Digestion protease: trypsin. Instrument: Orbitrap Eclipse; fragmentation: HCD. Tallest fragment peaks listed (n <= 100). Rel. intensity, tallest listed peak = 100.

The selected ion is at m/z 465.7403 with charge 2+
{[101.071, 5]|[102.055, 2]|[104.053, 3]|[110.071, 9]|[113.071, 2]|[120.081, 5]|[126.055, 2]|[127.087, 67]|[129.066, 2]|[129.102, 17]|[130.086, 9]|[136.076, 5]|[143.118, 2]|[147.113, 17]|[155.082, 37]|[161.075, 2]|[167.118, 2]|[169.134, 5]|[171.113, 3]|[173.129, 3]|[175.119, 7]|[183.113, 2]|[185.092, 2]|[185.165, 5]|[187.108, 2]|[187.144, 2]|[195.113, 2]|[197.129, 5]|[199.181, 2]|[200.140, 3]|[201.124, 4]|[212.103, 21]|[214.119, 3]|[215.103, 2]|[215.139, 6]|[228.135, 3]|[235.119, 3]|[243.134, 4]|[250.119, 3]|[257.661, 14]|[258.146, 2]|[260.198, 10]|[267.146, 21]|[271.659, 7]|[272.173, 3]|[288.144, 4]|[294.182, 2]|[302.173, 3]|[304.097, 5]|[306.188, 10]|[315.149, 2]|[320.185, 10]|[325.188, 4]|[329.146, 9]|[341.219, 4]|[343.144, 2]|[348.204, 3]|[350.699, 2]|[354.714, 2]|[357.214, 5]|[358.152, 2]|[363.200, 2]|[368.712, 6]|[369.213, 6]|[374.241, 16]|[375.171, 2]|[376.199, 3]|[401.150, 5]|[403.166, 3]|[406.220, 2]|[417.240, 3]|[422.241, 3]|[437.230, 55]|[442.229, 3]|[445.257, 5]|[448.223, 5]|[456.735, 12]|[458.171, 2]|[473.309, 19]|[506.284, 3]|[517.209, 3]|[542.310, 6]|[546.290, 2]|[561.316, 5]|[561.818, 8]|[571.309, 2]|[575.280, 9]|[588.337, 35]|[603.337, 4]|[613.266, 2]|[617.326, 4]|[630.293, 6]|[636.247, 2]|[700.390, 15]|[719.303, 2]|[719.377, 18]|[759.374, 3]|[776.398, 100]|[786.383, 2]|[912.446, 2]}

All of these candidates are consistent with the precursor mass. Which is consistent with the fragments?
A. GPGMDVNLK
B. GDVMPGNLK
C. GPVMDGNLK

A.

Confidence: 99%
Fragment matches: 104.053 imm M, 127.087 a2, 129.102 y1-H2O, 130.086 y1-NH3, 147.113 y1, 155.082 b2, 187.108 int. DV-CO, 200.140 int. NL-CO, 212.103 b3, 214.119 int. VN, 215.103 int. DV, 228.135 int. NL, 260.198 y2, 304.097 int. GMD, 315.149 a4, 329.146 int. DVN, 343.144 b4, 357.214 y3-NH3, 374.241 y3, 401.150 int. PGMD, 403.166 int. GMDV, 437.230 y8++, 442.229 int. DVNL, 456.735 parent-H2O++, 458.171 b5, 473.309 y4, 571.309 y5-NH3, 588.337 y5, 719.377 y6, 759.374 y7-NH3, 776.398 y7